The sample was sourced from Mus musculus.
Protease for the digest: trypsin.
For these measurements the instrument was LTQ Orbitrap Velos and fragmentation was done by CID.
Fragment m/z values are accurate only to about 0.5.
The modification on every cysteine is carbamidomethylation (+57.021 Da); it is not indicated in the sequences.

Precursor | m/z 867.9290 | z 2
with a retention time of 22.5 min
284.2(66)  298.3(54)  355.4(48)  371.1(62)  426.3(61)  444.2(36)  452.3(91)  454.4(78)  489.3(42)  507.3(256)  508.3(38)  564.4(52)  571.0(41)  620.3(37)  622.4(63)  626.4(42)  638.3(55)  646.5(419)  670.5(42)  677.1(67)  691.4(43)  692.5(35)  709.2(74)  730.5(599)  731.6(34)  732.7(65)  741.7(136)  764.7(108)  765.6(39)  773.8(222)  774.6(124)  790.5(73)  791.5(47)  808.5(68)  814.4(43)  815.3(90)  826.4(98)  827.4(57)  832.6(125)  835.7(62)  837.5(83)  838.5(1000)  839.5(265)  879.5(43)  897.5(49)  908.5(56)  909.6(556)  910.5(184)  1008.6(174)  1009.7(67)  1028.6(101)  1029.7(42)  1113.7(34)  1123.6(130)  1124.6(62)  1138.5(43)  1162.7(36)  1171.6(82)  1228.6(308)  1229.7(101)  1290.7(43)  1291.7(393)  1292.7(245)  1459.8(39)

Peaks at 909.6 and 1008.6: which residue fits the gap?
The spacing comes out at 99.0. That corresponds to valine (V), residue mass 99.1.

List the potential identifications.
STSPAPADVAPAQEDLR[Label:13C(6)15N(4)], probability 99%

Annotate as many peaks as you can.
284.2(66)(none)  298.3(54)(y2)  355.4(48)(b4-H2O)  371.1(62)(none)  426.3(61)(b5-H2O)  444.2(36)(b5)  452.3(91)(none)  454.4(78)(none)  489.3(42)(none)  507.3(256)(none)  508.3(38)(none)  564.4(52)(none)  571.0(41)(none)  620.3(37)(none)  622.4(63)(none)  626.4(42)(none)  638.3(55)(none)  646.5(419)(y12++)  670.5(42)(y5)  677.1(67)(none)  691.4(43)(none)  692.5(35)(none)  709.2(74)(none)  730.5(599)(y14++)  731.6(34)(none)  732.7(65)(none)  741.7(136)(y6)  764.7(108)(none)  765.6(39)(none)  773.8(222)(y15++)  774.6(124)(none)  790.5(73)(none)  791.5(47)(none)  808.5(68)(b9-H2O)  814.4(43)(none)  815.3(90)(none)  826.4(98)(b9)  827.4(57)(b9 isotope)  832.6(125)(none)  835.7(62)(none)  837.5(83)(none)  838.5(1000)(y7)  839.5(265)(y7 isotope)  879.5(43)(b10-H2O)  897.5(49)(b10)  908.5(56)(none)  909.6(556)(y8)  910.5(184)(y8 isotope)  1008.6(174)(y9)  1009.7(67)(y9 isotope)  1028.6(101)(none)  1029.7(42)(none)  1113.7(34)(none)  1123.6(130)(y10)  1124.6(62)(y10 isotope)  1138.5(43)(none)  1162.7(36)(none)  1171.6(82)(none)  1228.6(308)(none)  1229.7(101)(none)  1290.7(43)(none)  1291.7(393)(y12)  1292.7(245)(y12 isotope)  1459.8(39)(y14)

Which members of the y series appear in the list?
y2, y5, y6, y7, y8, y9, y10, y12, y14 and y15.

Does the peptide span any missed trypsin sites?
None present.

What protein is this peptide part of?
Ras GTPase-activating protein-binding protein 1 (G3bp1, P97855), residues 229 to 245.